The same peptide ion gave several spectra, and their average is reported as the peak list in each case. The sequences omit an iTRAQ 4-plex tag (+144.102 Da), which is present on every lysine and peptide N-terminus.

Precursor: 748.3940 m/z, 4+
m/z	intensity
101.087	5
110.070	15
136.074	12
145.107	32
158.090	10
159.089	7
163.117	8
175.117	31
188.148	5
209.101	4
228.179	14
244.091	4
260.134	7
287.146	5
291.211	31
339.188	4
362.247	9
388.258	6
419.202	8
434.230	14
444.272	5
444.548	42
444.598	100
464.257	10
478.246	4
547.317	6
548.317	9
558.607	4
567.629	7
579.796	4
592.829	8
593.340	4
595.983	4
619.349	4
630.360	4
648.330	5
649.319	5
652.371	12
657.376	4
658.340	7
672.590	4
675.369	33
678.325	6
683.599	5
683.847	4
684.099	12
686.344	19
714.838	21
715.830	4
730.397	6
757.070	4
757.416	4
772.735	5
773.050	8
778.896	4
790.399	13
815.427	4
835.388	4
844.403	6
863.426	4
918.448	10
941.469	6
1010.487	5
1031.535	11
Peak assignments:
mz,ion
675.369,y6
145.107,intact tag
175.117,y1
434.230,y4
790.399,y7
136.074,imm. Y
652.371,y10^2
1031.535,y9
918.448,y8
158.090,y1-17
419.202,internal-FRD
658.340,b8^2
260.134,b1
547.317,y5
844.403,b11^2
678.325,b4
683.599,y20^4
772.735,b15^3
683.847,y20^4+i
209.101,y4-17^2
835.388,b11-18^2
Top hit: DFRDTYKTEQDKLQDQISTAR
Reliability: 99%
Formula: C120[13C]9H208N35[15N]3O43 | Monoisotopic mass: 2989.5470 Da | Share of listed intensity explained: 35% | Protein match: Magnesium-chelatase subunit ChlI-1, chloroplastic (CHLI1, P16127) | Location: 314-334 | Taxon: Arabidopsis thaliana

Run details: The origin of the sample is Arabidopsis thaliana. Ions fragmented via HCD.